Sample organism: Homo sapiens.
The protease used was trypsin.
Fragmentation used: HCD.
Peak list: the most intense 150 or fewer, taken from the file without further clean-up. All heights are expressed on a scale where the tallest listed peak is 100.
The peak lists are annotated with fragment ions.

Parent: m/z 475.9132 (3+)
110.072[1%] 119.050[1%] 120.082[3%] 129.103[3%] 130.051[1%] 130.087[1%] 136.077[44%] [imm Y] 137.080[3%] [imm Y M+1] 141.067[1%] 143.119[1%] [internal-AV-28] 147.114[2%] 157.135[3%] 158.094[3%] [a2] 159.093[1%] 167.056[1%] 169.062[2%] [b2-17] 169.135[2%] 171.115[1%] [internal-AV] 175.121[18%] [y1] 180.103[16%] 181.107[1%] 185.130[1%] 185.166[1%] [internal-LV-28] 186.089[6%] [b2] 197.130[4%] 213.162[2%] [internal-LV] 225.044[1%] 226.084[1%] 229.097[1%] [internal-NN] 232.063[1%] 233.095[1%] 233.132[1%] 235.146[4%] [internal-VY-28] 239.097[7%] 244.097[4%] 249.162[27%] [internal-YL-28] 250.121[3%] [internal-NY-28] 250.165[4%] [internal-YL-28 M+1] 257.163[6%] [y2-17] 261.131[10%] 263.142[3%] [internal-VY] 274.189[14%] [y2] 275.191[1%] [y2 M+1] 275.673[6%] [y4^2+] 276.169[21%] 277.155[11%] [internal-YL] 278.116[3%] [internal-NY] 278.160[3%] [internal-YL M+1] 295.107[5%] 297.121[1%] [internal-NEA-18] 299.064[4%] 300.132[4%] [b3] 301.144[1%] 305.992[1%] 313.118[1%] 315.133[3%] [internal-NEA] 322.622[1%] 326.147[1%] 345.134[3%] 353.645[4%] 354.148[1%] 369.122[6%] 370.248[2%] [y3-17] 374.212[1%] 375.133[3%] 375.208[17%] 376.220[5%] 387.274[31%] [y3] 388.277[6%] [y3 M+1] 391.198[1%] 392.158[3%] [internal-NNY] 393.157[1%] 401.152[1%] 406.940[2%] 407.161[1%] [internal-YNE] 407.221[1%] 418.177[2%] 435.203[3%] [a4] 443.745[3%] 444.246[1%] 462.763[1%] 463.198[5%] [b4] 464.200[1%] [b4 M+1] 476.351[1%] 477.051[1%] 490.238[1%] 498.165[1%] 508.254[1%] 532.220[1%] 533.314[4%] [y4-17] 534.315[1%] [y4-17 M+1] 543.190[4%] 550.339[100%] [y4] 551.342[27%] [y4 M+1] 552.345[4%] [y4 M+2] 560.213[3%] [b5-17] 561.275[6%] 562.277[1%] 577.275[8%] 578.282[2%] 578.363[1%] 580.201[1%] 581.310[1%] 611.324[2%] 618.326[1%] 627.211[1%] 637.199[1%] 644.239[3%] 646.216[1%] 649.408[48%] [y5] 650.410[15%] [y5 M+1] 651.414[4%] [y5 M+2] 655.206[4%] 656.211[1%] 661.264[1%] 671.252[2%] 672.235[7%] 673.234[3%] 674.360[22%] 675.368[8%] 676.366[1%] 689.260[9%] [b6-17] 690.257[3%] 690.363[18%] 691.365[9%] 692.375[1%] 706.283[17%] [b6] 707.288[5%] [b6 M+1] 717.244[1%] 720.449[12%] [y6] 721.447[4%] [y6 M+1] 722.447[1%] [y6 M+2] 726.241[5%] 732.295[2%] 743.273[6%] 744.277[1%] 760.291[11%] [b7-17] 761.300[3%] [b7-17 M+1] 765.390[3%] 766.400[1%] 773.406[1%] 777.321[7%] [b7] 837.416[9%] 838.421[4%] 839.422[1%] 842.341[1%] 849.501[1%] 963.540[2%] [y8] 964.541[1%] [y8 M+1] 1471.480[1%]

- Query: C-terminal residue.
  Arginine, symbol R.

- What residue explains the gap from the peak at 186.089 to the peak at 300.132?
  The gap comes to 114.043. The residue that fits is asparagine (N), residue mass 114.043.

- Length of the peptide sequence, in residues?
  Length: 12 residues.

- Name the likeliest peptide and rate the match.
  ANNYNEAVYLVR (secure, 99%)

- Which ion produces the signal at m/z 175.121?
  Identity of m/z 175.121: y1 - the last residue (R), charge 1+.

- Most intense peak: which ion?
  The peak at m/z 550.339 comes from y4, that is, the last 4 residues (YLVR), charge 1+.

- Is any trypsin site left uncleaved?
  None.